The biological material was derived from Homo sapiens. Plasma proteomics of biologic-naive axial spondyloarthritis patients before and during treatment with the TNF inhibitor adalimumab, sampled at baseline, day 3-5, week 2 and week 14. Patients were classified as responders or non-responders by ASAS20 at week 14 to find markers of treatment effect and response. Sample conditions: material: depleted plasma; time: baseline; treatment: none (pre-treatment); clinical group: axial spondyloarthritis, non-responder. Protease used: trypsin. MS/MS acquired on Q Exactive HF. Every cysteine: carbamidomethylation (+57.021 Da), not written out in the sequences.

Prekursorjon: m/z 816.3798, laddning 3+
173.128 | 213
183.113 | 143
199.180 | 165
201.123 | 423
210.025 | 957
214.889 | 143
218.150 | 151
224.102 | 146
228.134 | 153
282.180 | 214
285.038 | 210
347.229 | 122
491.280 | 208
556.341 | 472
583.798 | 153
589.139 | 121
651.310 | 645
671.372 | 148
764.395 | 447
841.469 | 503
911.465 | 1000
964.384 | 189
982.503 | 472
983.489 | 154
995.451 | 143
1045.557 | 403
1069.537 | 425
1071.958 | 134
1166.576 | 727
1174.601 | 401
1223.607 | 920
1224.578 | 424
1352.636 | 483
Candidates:
#1 VTVSCSGGM(ox)SLEGPSAFLCGSSLK [0.90]
Mods: oxidation on M9
Precursor error: -0.1 ppm
Cleavages seen: 11 of 23
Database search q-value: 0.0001
Protein match: Complement component C7 (C7, P10643)
Fragment assignments: 911.465 y8, 1223.607 y12, 1166.576 y11, 651.310 y6, 1352.636 y13, 982.503 y9, 764.395 y7, 1069.537 y10, 201.123 b2, 282.180 b3-H2O, 173.128 a2, 491.280 y5, 964.384 b10-H2O, 583.798 y11^2+, 183.113 b2-H2O, 347.229 y3